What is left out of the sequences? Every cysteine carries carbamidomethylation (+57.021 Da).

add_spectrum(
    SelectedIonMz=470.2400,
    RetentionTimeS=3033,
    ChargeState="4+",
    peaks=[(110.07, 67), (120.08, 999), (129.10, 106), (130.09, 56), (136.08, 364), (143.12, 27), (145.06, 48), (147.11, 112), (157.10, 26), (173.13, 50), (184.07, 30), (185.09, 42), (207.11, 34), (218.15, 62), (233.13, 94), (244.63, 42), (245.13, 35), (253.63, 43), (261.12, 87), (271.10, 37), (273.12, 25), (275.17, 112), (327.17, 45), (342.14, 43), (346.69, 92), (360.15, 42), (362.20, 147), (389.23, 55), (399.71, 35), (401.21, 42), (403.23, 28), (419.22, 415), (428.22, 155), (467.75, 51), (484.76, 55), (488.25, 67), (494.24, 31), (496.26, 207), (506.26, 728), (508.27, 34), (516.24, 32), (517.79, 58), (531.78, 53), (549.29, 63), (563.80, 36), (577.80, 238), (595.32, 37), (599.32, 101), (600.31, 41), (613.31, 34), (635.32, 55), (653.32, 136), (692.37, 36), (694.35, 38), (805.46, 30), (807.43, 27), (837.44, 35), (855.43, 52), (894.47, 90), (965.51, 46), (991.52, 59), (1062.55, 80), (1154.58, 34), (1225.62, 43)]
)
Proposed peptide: YPSLSLHGIEGAFSGSGAK (99%)
Mods: none; Theoretical neutral mass: 1876.9319 Da; Mass error: -0.5 ppm; Bonds covered: 13 of 18; Precursor neutral mass: 1876.931 Da
Peak identities: {"imm. H": 110.07, "imm. F": 120.08, "y1-H2O": 129.10, "y1-NH3": 130.09, "imm. Y": 136.08, "int. SG": 145.06, "y1": 147.11, "int. PS-CO": 157.10, "int. PS": 185.09, "y2": 218.15, "a2": 233.13, "y6-H2O++": 244.63, "y6++": 253.63, "b2": 261.12, "int. GSGA": 273.12, "y3": 275.17, "y7++": 327.17, "y4": 362.20, "b7++": 399.71, "y5-H2O": 401.21, "y5": 419.22, "b8++": 428.22, "b9++": 484.76, "y6-H2O": 488.25, "y6": 506.26, "b10++": 549.29, "b11++": 577.80, "b12++": 613.31, "y7-H2O": 635.32, "y7": 653.32, "b8": 855.43, "b11": 1154.58, "b12": 1225.62}

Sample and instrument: Sample source (organism): Homo sapiens. Enzyme: trypsin. Precursor fragmentation: HCD.